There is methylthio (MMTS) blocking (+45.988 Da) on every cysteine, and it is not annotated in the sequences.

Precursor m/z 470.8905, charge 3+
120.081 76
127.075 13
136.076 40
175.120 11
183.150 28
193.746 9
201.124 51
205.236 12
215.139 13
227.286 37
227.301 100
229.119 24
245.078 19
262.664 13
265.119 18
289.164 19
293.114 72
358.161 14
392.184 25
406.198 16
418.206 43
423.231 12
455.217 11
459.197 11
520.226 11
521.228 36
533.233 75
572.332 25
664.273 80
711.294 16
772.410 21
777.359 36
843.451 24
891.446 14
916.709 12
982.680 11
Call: DLYEILMDENR
How sure: 99%
Alternatives: none in contention
Modifications: none
Precursor error: -0.0 ppm
Intensity explained: 54%
Bond coverage: 9 of 10
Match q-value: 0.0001
Observed mass: 1409.650 Da
Order taken from the database: D1-L2
Fragment ions:
120.081 76 unknown
127.075 13 unknown
136.076 40 imm(Y)
175.120 11 y1
183.150 28 unknown
193.746 9 unknown
201.124 51 a2
205.236 12 unknown
215.139 13 unknown
227.286 37 unknown
227.301 100 unknown
229.119 24 b2
245.078 19 int(DE)
262.664 13 unknown
265.119 18 int(YE-28)
289.164 19 y2
293.114 72 int(YE)
358.161 14 unknown
392.184 25 b3
406.198 16 int(LYE)
418.206 43 y3
423.231 12 unknown
455.217 11 unknown
459.197 11 unknown
520.226 11 unknown
521.228 36 b4
533.233 75 y4
572.332 25 unknown
664.273 80 y5
711.294 16 unknown
772.410 21 unknown
777.359 36 y6
843.451 24 unknown
891.446 14 unknown
916.709 12 unknown
982.680 11 unknown

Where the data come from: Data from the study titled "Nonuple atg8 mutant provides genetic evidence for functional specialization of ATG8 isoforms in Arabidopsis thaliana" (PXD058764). This sample is of Arabidopsis thaliana origin. Seedlings in ½ MS or nitrogen-free ½ MS overnight, 50 µM biotin 1 h; streptavidin pull-down, on-bead trypsin digestion; nanoLC C18 120 min gradient, Orbitrap Exploris 480 DDA with FAIMS (CV −45/−60/−75 V). Conditions of this sample: strain: Col-0; material: seedlings, 7-day-old; extract: streptavidin pull-down of biotinylated proteins, on-bead trypsin digest. Proteins were subjected to digestion with trypsin. Spectra from Orbitrap Exploris 480, fragmentation method HCD.